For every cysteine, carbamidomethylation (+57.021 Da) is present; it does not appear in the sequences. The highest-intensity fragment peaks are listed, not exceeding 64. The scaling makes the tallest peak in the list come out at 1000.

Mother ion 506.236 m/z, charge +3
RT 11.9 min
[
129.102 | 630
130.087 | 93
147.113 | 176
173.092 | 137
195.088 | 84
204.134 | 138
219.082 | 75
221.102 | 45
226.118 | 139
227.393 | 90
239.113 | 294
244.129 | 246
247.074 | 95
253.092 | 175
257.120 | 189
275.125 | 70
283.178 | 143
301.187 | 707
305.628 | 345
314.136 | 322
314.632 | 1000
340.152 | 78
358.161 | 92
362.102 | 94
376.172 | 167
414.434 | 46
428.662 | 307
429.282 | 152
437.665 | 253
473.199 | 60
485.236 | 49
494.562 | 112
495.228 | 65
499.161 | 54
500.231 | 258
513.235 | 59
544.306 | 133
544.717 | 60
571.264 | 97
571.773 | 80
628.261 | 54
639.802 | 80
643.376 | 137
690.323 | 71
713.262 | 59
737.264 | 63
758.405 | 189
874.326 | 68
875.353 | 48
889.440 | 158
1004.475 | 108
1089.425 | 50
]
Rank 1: HTHHDMDVDKPGK [0.99]
PTMs: none
Monoisotopic mass: 1515.6889 Da
Share of listed intensity explained: 83%
Source protein: Molybdopterin-guanine dinucleotide biosynthesis adapter protein (mobB, P32125)
Protein positions: 43-55
Organism: Escherichia coli
Order taken from the database: none
Ion assignments:
* 314.632 = b5++
* 301.187 = y3+
* 129.102 = y1-H2O+
* 305.628 = b5-H2O++
* 428.662 = b7-H2O++
* 239.113 = b2+
* 500.231 = parent-H2O+++
* 437.665 = b7++
* 244.129 = internal DK
* 257.120 = b4++
* 758.405 = y7+
* 147.113 = y1+
* 253.092 = internal HD
* 376.172 = b3+
* 889.440 = y8+
* 429.282 = y4+
* 283.178 = y3-H2O+
* 204.134 = y2+
* 643.376 = y6+
* 544.306 = y5+
* 1004.475 = y9+
* 571.264 = y10++
* 247.074 = internal DM
* 362.102 = internal DMD
* 130.087 = y1-NH3+
* 358.161 = b3-H2O+
* 639.802 = y11++
* 690.323 = y12++
* 275.125 = internal HH
* 874.326 = b7+
* 495.228 = b4-H2O+
* 544.717 = b9++
* 513.235 = b4+
* 628.261 = b5+
* 499.161 = internal HDMD
* 485.236 = a4+
* 221.102 = b2-H2O+

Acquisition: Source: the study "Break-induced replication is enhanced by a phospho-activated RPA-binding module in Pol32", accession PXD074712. The study's record names Escherichia coli and Saccharomyces cerevisiae. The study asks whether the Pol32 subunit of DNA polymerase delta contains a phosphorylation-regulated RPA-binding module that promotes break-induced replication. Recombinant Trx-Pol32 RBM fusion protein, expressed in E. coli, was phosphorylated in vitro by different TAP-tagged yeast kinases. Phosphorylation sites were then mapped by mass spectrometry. Conditions of this sample: material: recombinant Trx-Pol32 RBM (aa 248-264) fusion protein expressed in E. coli; treatment: in vitro kinase reaction with TAP-tagged Cdc7. Enzyme: trypsin. Data were collected with HCD fragmentation on Orbitrap Exploris 480.